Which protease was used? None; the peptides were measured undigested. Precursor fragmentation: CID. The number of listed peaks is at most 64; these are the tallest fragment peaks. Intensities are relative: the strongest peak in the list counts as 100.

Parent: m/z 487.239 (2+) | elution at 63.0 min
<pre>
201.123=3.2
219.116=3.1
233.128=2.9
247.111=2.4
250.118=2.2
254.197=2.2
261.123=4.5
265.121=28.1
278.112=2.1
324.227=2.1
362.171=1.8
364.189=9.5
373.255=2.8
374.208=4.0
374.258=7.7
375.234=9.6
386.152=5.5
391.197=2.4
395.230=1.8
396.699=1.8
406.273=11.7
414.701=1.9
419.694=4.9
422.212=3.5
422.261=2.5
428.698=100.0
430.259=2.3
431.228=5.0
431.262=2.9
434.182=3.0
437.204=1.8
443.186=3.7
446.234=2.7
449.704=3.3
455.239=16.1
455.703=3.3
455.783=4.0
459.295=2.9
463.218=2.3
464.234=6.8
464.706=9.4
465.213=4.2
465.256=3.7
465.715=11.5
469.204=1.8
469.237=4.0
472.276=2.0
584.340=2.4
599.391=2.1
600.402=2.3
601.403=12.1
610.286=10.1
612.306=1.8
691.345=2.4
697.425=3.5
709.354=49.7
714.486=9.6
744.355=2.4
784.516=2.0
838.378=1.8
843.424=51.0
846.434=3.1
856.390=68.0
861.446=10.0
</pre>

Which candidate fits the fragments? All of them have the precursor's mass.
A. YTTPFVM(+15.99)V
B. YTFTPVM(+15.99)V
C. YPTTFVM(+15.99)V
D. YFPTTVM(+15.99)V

Which one? C, YPTTFVM(+15.99)V.

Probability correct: 0.99
Peak annotations:
265.121 y(2)
364.189 y(3)
612.306 y(5)
261.123 b(2)
362.171 b(3)
463.218 b(4)
610.286 b(5)
709.354 b(6)
856.390 b(7)
201.123 y(2)-CH4SO
247.111 y(2)-H2O
691.345 b(6)-H2O
838.378 b(7)-H2O
233.128 a(2)
455.239 parent-CH4SO^2+